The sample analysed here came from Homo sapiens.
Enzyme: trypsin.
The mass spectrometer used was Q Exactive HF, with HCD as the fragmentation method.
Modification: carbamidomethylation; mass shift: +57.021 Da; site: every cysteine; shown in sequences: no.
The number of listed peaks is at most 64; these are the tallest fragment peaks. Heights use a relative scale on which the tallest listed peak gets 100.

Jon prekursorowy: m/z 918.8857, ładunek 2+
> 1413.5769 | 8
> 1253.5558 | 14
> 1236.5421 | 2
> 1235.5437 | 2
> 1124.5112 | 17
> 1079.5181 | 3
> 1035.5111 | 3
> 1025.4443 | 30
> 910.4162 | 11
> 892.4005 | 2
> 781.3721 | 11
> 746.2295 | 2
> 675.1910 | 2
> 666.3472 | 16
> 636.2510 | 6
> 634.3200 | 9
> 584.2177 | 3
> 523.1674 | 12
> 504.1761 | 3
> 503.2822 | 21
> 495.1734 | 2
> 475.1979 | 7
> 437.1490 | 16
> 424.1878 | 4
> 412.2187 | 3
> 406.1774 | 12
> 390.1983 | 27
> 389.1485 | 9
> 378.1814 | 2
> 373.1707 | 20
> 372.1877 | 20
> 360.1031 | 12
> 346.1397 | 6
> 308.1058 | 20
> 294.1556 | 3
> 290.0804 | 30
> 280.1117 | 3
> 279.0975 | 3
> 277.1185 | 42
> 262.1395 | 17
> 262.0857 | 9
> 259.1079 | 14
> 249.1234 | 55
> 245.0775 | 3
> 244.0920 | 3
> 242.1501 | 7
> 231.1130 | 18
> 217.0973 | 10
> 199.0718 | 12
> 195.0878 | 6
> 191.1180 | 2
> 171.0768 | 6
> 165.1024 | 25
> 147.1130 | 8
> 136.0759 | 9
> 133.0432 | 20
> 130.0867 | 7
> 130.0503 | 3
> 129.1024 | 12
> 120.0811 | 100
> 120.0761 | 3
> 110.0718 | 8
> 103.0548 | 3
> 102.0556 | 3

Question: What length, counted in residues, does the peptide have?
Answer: The peptide is 14 residues long.

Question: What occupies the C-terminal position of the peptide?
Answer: Lysine (K)

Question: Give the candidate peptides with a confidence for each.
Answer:
- EFFCEVDEDYIQDK, near certain, 99%

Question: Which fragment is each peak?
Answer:
mz,ion
102.0556,a1
120.0811,Imm-F
129.1024,y1-18
130.0867,y1-17
133.0432,Imm-C(cam)
136.0759,Imm-Y
147.1130,y1
242.1501,internal-IQ
244.0920,internal-QD
245.0775,internal-DE
249.1234,a2
259.1079,b2-18
262.0857,internal-CE-28
262.1395,y2
277.1185,b2
279.0975,internal-DY
280.1117,internal-FC-28
290.0804,internal-CE
308.1058,internal-FC
360.1031,internal-DED
372.1877,y3-18
373.1707,y3-17
389.1485,internal-CEV
390.1983,y3
406.1774,b3-18
424.1878,b3
437.1490,internal-FCE
503.2822,y4
504.1761,internal-CEVD
523.1674,internal-DEDY
584.2177,b4
666.3472,y5
781.3721,y6
892.4005,y7-18
910.4162,y7
1025.4443,y8
1124.5112,y9
1235.5437,y10-18
1236.5421,y10-18 isotope
1253.5558,y10
1413.5769,y11